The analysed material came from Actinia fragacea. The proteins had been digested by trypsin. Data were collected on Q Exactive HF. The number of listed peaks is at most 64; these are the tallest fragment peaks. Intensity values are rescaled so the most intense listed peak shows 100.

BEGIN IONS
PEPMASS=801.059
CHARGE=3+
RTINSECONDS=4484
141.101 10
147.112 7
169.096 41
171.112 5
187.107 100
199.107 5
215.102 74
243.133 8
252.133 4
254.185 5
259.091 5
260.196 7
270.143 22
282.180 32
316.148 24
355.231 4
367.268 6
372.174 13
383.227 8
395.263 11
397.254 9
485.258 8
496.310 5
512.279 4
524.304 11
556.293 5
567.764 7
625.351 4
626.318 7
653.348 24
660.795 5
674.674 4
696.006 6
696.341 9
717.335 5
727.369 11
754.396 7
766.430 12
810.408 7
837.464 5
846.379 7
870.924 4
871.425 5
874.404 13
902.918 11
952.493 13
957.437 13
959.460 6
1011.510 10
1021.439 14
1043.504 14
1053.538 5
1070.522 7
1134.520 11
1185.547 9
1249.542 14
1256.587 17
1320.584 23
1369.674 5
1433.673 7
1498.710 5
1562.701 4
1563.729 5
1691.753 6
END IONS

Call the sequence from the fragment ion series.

A precursor at m/z 801.059 with charge 3+ means a neutral mass of 2400.155 Da.

The y series is read from the C-terminus and starts from water plus a proton (19.018):
y1 147.112: +128.094 = K
y2 260.196: +113.084 = L/I
y3 397.254: +137.058 = H
y4 512.279: +115.025 = D
y5 626.318: +114.039 = N
y6 727.369: +101.051 = T
y7 874.404: +147.035 = M(+15.99)
y8 1021.439: +147.035 = M(+15.99)
y9 1134.520: +113.081 = L/I
y10 1249.542: +115.022 = D
y11 1320.584: +71.042 = A
y12 1433.673: +113.089 = L/I
y13 1562.701: +129.028 = E
y14 1691.753: +129.052 = E
The gap from the last y ion to the whole peptide (MH+) is 709.41, which corresponds to a stretch that the mass alone does not identify

b series (read from the N-terminus; start 1.007, a proton):
b2 215.102: +214.095 = possibly D + V
b3 316.148: +101.046 = T

Between the cleavages of b 316.148 and y 1691.753, by the precursor mass: 394.27 = a stretch that the mass alone does not identify

The steps fix [gap 214.095]T[gap 394.27]EELADLM(+15.99)M(+15.99)TNDHLK, where a mass stands for residues that they leave open. I and L are not distinguished.

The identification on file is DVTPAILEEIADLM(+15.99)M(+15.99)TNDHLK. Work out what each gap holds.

DV weighs 214.095, for the gap of 214.095.
PAIL weighs 394.258, for the gap of 394.27.
Whole peptide: calculated 2400.155 Da, measured 2400.155.

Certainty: 0.99
Assigned peaks:
internal-PA-CO 141.101
y1 147.112
internal-PA 169.096
internal-TP-CO 171.112
a2 187.107
internal-TP 199.107
b2 215.102
internal-LE 243.133
internal-TPA-H2O 252.133
internal-EE 259.091
y2 260.196
internal-TPA 270.143
internal-PAI 282.180
b3 316.148
internal-LEE 372.174
internal-TPAI 383.227
internal-PAIL 395.263
y3 397.254
internal-ILEE 485.258
y4 512.279
internal-PAILE 524.304
y9(2+) 567.764
y5 626.318
internal-PAILEE 653.348
y11(2+) 660.795
y18(3+) 696.006
y18(3+) M+1 696.341
y12(2+) 717.335
y6 727.369
y7-CH4SO 810.408
y14(2+) 846.379
y15-CH4SO(2+) 870.924
y15-CH4SO(2+) M+1 871.425
y7 874.404
y15(2+) 902.918
y8-CH4SO 957.437
y16(2+) 959.460
y18-CH4SO(2+) 1011.510
y8 1021.439
y18(2+) 1043.504
y9-CH4SO 1070.522
y9 1134.520
y10-CH4SO 1185.547
y10 1249.542
y11-CH4SO 1256.587
y11 1320.584
y12-CH4SO 1369.674
y12 1433.673
y13-CH4SO 1498.710
y13 1562.701
y14 1691.753